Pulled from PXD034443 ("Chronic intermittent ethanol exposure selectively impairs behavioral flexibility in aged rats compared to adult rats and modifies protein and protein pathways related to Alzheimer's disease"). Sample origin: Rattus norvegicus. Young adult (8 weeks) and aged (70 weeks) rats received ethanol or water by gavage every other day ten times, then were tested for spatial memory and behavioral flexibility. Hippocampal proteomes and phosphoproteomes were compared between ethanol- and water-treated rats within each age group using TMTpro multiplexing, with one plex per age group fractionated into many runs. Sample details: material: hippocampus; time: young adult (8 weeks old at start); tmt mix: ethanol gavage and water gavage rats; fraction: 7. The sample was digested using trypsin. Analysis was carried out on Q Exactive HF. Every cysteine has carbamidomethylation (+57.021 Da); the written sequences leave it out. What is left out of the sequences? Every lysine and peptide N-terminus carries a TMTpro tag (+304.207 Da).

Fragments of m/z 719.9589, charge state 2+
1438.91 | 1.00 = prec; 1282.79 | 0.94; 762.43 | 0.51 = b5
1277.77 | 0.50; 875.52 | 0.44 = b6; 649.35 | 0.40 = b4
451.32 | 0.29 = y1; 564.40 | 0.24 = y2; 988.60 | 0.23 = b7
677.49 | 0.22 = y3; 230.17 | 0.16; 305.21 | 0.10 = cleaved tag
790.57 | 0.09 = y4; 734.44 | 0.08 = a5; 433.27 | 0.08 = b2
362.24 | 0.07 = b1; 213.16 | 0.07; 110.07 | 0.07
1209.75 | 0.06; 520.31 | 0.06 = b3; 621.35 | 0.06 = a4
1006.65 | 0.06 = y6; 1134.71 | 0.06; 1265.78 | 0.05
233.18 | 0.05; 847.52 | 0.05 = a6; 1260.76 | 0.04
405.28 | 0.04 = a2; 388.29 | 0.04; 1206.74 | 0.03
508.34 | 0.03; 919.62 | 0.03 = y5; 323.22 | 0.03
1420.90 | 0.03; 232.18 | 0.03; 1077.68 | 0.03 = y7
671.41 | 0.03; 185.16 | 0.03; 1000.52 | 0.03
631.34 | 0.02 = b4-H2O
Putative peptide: GASEIILK
ID confidence: 60%
Alternative assignments: GASEILLK (prob. 40%)